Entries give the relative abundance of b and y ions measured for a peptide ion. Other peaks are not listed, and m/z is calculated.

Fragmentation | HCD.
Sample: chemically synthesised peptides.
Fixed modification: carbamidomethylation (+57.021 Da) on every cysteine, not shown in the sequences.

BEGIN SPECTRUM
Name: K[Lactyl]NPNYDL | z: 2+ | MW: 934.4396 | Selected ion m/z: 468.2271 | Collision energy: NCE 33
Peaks
132.102/6812 "y1"
247.129/2896 "y2"
315.166/10000 "b2"
412.219/1282 "b3"
526.262/2986 "b4"
689.325/1543 "b5"
END SPECTRUM

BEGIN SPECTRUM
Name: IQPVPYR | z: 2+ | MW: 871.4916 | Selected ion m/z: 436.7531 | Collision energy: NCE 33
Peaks
175.119/1920 "y1"
242.150/1029 "b2"
316.182/88 "y5^2"
338.182/156 "y2"
339.203/39 "b3"
435.235/2925 "y3"
534.303/404 "y4"
631.356/10000 "y5"
END SPECTRUM

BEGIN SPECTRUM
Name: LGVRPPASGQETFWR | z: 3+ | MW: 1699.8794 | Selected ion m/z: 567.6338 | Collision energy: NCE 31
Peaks
171.113/2576 "b2"
175.119/10000 "y1"
254.637/500 "y3^2"
262.171/3857 "b5^2"
270.181/285 "b3"
305.161/1453 "y4^2"
310.698/1351 "b6^2"
346.216/956 "b7^2"
361.198/6157 "y2"
389.732/917 "b8^2"
426.282/3135 "b4"
482.272/2008 "b10^2"
508.267/6733 "y3"
546.793/325 "b11^2"
589.783/208 "y10^2"
597.317/287 "b12^2"
609.314/9678 "y4"
638.309/1691 "y11^2"
670.852/609 "b13^2"
691.425/5469 "b7"
716.360/2319 "y12^2"
738.357/7603 "y5"
765.894/226 "y13^2"
778.457/3076 "b8"
794.405/8652 "y14^2"
835.478/3396 "b9"
866.416/1467 "y6"
923.437/2031 "y7"
963.537/1750 "b10"
1010.469/2083 "y8"
1081.506/81 "y9"
1092.580/69 "b11"
1275.612/565 "y11"
END SPECTRUM

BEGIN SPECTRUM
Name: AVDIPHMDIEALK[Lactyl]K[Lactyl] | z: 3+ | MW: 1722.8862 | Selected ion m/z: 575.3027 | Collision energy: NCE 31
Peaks
110.071/3596 "y1^2"
171.113/7417 "b2"
219.134/2366 "y1"
286.140/4404 "b3"
496.277/508 "b5"
532.334/444 "y3"
603.371/185 "y4"
614.816/2432 "y9^2"
653.329/1814 "b12^2"
663.342/10000 "y10^2"
719.884/436 "y11^2"
732.414/1497 "y5"
753.387/553 "b13^2"
764.376/525 "b7"
777.398/2710 "y12^2"
845.498/209 "y6"
879.403/1287 "b8"
960.525/759 "y7"
1091.565/1711 "y8"
1325.677/378 "y10"
END SPECTRUM

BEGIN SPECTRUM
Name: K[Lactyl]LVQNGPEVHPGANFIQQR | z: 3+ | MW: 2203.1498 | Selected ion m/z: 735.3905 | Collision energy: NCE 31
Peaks
175.119/1697 "y1"
271.171/1608 "b4^2"
303.178/359 "y2"
314.207/1815 "b2"
413.276/1334 "b3"
431.236/130 "y3"
438.738/164 "y7^2"
515.775/1294 "y9^2"
541.334/116 "b4"
544.320/80 "y4"
655.377/327 "b5"
700.370/10000 "b13^2"
746.886/900 "y13^2"
775.397/641 "y14^2"
805.432/157 "y6"
832.419/1332 "y15^2"
896.448/628 "y16^2"
933.490/300 "y8"
945.982/2515 "y17^2"
1002.524/325 "y18^2"
1015.526/2389 "b18^2"
1030.543/2666 "y9"
1167.602/848 "y10"
1174.621/435 "b10"
1492.766/33 "y13"
END SPECTRUM

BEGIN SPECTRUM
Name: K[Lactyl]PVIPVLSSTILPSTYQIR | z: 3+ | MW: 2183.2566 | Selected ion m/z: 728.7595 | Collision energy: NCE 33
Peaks
175.119/1097 "y1"
288.203/177 "y2"
298.176/639 "b2"
304.194/211 "b5^2"
397.245/999 "b3"
410.271/1158 "b7^2"
432.732/1190 "y7^2"
453.787/1154 "b8^2"
510.329/1332 "b4"
579.325/305 "y4"
680.373/442 "y5"
706.450/2249 "b6"
767.405/1100 "y6"
819.534/1378 "b7"
864.457/10000 "y7"
906.566/333 "b8"
977.541/2554 "y8"
1090.625/504 "y9"
1094.646/514 "b10"
END SPECTRUM

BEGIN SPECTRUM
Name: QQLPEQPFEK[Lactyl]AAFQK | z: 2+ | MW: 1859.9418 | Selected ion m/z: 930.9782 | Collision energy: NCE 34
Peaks
147.113/2957 "y1"
257.124/7197 "b2"
275.171/1032 "y2"
370.208/2527 "b3"
422.240/1881 "y3"
493.277/2090 "y4"
564.314/2922 "y5"
724.362/798 "b6"
764.430/1655 "y6"
893.473/1287 "y7"
1137.594/10000 "y9"
1265.652/943 "y10"
1491.748/7554 "y12"
END SPECTRUM

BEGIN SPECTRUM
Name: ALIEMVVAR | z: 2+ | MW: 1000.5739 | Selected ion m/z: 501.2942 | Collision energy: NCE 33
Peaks
175.119/4055 "y1"
185.128/3940 "b2"
246.156/767 "y2"
298.213/625 "b3"
345.224/1385 "y3"
427.255/227 "b4"
444.293/2164 "y4"
558.296/168 "b5"
575.333/6709 "y5"
704.376/10000 "y6"
817.460/6797 "y7"
930.544/126 "y8"
END SPECTRUM

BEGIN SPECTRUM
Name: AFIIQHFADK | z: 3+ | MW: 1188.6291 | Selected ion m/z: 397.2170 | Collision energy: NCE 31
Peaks
147.113/8379 "y1"
219.113/5874 "b2"
309.156/677 "y5^2"
333.177/1899 "y3"
373.185/3098 "y6^2"
429.727/10000 "y7^2"
480.245/3970 "y4"
486.269/9219 "y8^2"
559.803/1322 "y9^2"
617.304/9395 "y5"
710.398/793 "b6"
745.363/6670 "y6"
858.447/5410 "y7"
END SPECTRUM

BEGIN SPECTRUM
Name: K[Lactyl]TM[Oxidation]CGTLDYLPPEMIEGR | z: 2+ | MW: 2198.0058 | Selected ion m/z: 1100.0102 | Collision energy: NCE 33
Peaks
175.119/765 "y1"
232.140/866 "y2"
302.171/629 "b2"
361.183/487 "y3"
449.206/440 "b3"
474.267/309 "y4"
605.308/667 "y5"
831.403/685 "y7"
928.456/10000 "y8"
1041.540/1132 "y9"
1204.603/1443 "y10"
1319.630/1089 "y11"
1432.714/909 "y12"
1533.762/220 "y13"
1590.783/359 "y14"
END SPECTRUM

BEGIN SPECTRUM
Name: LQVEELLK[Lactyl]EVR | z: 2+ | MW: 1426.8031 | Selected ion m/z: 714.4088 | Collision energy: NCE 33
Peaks
175.119/1138 "y1"
242.150/6318 "b2"
274.187/1148 "y2"
341.218/724 "b3"
403.230/944 "y3"
415.261/92 "y6^2"
470.261/213 "b4"
599.304/265 "b5"
603.346/1718 "y4"
712.388/72 "b6"
716.430/2422 "y5"
829.514/2296 "y6"
958.557/3044 "y7"
1087.599/6196 "y8"
1186.668/10000 "y9"
1314.726/161 "y10"
END SPECTRUM

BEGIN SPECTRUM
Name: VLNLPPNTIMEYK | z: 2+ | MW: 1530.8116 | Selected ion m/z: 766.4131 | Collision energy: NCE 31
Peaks
147.113/1494 "y1"
213.160/4187 "b2"
310.176/902 "y2"
327.203/10000 "b3"
439.219/381 "y3"
440.287/761 "b4"
498.247/231 "y8^2"
537.340/20 "b5"
546.773/2649 "y9^2"
570.259/1028 "y4"
683.343/253 "y5"
898.434/536 "y7"
995.487/1687 "y8"
1092.539/8198 "y9"
1205.623/518 "y10"
1319.666/281 "y11"
END SPECTRUM